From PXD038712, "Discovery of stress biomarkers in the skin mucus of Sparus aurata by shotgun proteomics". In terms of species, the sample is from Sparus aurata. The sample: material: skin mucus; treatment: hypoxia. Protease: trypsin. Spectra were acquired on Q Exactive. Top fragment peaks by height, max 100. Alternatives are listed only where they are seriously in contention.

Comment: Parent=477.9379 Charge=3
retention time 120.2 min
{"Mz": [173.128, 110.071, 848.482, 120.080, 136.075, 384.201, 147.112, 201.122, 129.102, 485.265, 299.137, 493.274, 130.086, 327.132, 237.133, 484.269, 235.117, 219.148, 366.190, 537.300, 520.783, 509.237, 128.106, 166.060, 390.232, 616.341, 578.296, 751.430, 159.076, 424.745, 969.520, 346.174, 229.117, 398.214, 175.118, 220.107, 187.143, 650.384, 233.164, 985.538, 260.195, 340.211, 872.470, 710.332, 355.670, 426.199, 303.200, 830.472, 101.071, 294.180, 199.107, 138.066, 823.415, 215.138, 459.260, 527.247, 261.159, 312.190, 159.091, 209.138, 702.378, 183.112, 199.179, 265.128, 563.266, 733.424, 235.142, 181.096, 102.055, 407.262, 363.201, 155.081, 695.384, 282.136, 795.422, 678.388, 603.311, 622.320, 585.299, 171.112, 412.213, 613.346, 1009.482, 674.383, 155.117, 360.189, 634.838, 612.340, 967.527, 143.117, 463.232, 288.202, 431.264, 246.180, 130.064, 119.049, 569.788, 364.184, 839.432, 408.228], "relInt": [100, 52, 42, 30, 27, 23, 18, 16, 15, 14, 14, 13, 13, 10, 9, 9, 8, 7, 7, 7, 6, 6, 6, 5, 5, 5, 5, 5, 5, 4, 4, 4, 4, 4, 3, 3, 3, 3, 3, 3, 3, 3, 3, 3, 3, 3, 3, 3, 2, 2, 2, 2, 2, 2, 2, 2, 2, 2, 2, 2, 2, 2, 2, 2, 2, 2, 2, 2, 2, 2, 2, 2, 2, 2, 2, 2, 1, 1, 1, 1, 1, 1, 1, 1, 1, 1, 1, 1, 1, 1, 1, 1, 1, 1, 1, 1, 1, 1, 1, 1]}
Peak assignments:
147.112  y1
246.180  y2
303.200  y3
390.232  y4
537.300  y5
650.384  y6
751.430  y7
848.482  y8
424.745  y8²⁺
985.538  y9
493.274  y9²⁺
616.341  y11²⁺
201.122  b2
129.102  y1-H2O
130.086  y1-NH3
733.424  y7-H2O
830.472  y8-H2O
967.527  y9-H2O
484.269  y9-H2O²⁺
183.112  b2-H2O
173.128  a2
171.112  internal PT-CO
181.096  internal PT-H2O
187.143  internal TI-CO
199.107  internal PT
209.138  internal VH-CO
215.138  internal TI
233.164  internal LF-CO
235.117  internal HP
237.133  internal VH
261.159  internal LF
294.180  internal PTI-H2O
312.190  internal PTI
384.201  internal FVH
459.260  internal PTIF
603.311  internal PTIFSG
110.071  imm H
120.080  imm F
Peptide candidates: {"SLFVHPTIFSGVK": "99%"}
Mods: none | Molecular formula: C69H106N16O17 | Calculated monoisotopic mass: 1430.7922 Da | Explained intensity: 66% | Bonds covered: 10 of 12 | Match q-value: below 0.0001 | Neutral mass: 1430.792 Da
Probably co-isolated: YYVTIIDAPGHRDFIK, charge 4, m/z 477.76; its peaks: y2 260.195, b2 327.132, y3 407.262, b3 426.199, b4 527.247, y5 678.388, y7 872.470, y8 969.520